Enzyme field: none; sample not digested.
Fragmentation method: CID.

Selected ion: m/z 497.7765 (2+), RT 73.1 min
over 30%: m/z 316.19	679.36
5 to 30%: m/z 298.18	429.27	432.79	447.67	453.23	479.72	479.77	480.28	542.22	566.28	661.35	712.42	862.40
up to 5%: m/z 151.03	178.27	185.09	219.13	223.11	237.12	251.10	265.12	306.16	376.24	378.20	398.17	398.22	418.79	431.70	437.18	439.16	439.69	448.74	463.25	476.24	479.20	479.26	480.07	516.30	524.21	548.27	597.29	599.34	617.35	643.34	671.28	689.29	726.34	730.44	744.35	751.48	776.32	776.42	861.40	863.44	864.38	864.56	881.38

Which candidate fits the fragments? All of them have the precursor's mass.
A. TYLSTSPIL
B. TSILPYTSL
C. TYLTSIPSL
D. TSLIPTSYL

The peptide is TYLTSIPSL (C). Count the b and y ions that match: 7 for A, 3 for B, 12 for C and 1 for D.

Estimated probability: 99%
Fragment assignments: 219.13 is y2+, 316.19 is y3+, 429.27 is y4+, 516.30 is y5+, 617.35 is y6+, 730.44 is y7+, 265.12 is b2+, 378.20 is b3+, 566.28 is b5+, 679.36 is b6+, 776.42 is b7+, 863.44 is b8+, 298.18 is y3-H2O+, 599.34 is y6-H2O+, 712.42 is y7-H2O+, 548.27 is b5-H2O+, 661.35 is b6-H2O+, 237.12 is a2+, 185.09 is int. PS
Probable second peptide in the scan: SYFGSFSSL (2+), giving 251.10 is b2+, 306.16 is y3+, 398.17 is b3+, 453.23 is y4+, 542.22 is b5+, 597.29 is y6+, 689.29 is b6+, 744.35 is y7+, 776.32 is b7+